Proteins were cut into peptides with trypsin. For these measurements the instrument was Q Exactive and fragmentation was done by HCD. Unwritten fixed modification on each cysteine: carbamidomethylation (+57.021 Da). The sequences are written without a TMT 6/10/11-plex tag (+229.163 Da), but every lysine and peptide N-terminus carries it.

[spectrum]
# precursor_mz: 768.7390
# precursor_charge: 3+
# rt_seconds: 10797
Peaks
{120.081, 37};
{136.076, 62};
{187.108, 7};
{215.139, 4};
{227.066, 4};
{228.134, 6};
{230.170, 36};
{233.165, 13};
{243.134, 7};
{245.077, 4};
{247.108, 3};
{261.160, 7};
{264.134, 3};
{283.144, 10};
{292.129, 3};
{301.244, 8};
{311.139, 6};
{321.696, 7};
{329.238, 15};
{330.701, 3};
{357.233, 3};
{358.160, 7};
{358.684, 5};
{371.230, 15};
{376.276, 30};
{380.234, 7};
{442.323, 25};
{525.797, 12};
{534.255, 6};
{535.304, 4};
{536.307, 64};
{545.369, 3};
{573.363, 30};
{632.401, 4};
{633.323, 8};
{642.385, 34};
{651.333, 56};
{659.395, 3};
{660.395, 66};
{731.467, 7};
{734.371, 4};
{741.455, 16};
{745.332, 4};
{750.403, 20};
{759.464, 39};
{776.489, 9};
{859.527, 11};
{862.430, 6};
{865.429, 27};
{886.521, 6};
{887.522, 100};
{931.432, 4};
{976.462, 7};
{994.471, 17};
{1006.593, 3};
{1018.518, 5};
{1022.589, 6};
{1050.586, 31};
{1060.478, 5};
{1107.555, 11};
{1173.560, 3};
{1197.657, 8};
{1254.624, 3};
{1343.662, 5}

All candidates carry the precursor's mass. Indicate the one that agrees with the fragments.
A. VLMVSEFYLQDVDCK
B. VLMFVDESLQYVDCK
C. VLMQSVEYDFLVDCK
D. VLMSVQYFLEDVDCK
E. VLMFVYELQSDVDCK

(D)
b and y ion matches: 9 for A, 7 for B, 8 for C, 16 for D and 8 for E.

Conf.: 99%
Matched peaks:
immonium F: 120.081
immonium Y: 136.076
int. SV: 187.108
int. LE-CO: 215.139
int. ED-H2O: 227.066
int. VQ: 228.134
intact tag: 230.170
int. FL-CO: 233.165
int. LE: 243.134
int. ED: 245.077
int. FL: 261.160
int. QY-CO: 264.134
int. YF-CO: 283.144
int. QY: 292.129
a1: 301.244
int. YF: 311.139
b1: 329.238
int. LED: 358.160
y1: 376.276
b2: 442.323
y2: 536.307
a3: 545.369
b3: 573.363
a4: 632.401
y3-H2O: 633.323
b4-H2O: 642.385
y3: 651.333
b4: 660.395
a5: 731.467
b5-H2O: 741.455
y4: 750.403
b5: 759.464
a6: 859.527
y5: 865.429
b6: 887.522
y6-H2O: 976.462
y6: 994.471
a7: 1022.589
b7: 1050.586
y7: 1107.555
b8: 1197.657
y8: 1254.624